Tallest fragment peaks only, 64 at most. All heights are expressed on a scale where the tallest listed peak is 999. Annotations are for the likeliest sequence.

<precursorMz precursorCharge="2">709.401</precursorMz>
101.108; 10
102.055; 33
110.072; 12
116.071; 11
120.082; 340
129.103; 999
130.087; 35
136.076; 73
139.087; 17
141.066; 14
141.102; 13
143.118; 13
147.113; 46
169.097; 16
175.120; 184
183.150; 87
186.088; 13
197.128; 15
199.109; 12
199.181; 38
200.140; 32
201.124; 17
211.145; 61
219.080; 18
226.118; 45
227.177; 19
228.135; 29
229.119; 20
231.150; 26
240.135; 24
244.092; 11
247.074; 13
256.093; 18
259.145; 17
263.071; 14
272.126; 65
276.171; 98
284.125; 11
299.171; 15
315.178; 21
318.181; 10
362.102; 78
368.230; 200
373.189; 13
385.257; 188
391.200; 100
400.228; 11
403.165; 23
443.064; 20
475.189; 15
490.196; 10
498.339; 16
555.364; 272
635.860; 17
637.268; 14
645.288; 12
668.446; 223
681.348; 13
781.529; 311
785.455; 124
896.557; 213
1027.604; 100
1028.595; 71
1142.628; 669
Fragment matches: 101.108 (K immonium) | 120.082 (F immonium) | 175.120 (y1) | 183.150 (internal-IP-CO) | 199.181 (internal-LI-CO) | 201.124 (internal-DL-CO) | 211.145 (internal-IP) | 219.080 (internal-DM-CO) | 227.177 (internal-LI) | 229.119 (internal-DL) | 247.074 (internal-DM) | 259.145 (b2-NH3) | 276.171 (b2) | 362.102 (internal-DMD) | 368.230 (y3-NH3) | 373.189 (b3-H2O) | 385.257 (y3) | 391.200 (b3) | 475.189 (internal-DMDL) | 490.196 (internal-KDMD) | 498.339 (y4) | 555.364 (y5) | 635.860 (y11++) | 637.268 (b5) | 668.446 (y6) | 781.529 (y7) | 896.557 (y8) | 1027.604 (y9) | 1142.628 (y10)
Best match: FKDMDLIGIPIR, moderate; alternatively FKDMDLIGLPIR, very low

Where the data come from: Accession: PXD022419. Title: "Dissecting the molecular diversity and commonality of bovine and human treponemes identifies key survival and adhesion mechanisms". Proteins were digested with trypsin. The instrument in this experiment was Q Exactive.